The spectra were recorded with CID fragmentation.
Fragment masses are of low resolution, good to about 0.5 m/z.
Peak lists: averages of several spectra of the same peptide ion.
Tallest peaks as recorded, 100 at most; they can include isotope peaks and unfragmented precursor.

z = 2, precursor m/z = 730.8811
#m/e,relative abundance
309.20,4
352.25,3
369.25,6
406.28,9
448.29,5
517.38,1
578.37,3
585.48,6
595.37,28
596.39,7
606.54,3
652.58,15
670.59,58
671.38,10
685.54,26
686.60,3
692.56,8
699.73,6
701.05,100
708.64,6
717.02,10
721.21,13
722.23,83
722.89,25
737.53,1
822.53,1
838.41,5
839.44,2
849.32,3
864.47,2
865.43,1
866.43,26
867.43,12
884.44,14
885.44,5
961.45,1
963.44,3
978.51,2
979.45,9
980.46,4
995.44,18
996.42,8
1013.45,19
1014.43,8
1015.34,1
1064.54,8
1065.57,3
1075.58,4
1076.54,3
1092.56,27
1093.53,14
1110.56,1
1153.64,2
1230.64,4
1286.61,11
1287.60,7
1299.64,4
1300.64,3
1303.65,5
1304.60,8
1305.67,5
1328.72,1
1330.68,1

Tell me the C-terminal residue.
Arginine, i.e. R.

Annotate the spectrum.
352.25 is y3-NH3; 369.25 is y3; 448.29 is b2; 578.37 is y5-NH3; 585.48 is y9++; 595.37 is y5; 596.39 is y5 M+1; 722.23 is precursor-H2O++; 838.41 is a5; 849.32 is b5-NH3; 866.43 is b5; 884.44 is y7; 885.44 is y7 M+1; 961.45 is b6-H2O; 979.45 is b6; 980.46 is b6 M+1; 995.44 is y8-H2O; 1013.45 is y8; 1014.43 is y8 M+1; 1064.54 is a7; 1075.58 is b7-NH3; 1076.54 is b7-NH3 M+1; 1092.56 is b7; 1093.53 is b7 M+1; 1286.61 is b9; 1287.60 is b9 M+1

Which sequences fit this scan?
[iTRAQ4plex]-FREC[Carbamidomethyl]ELIHGR, probability 99%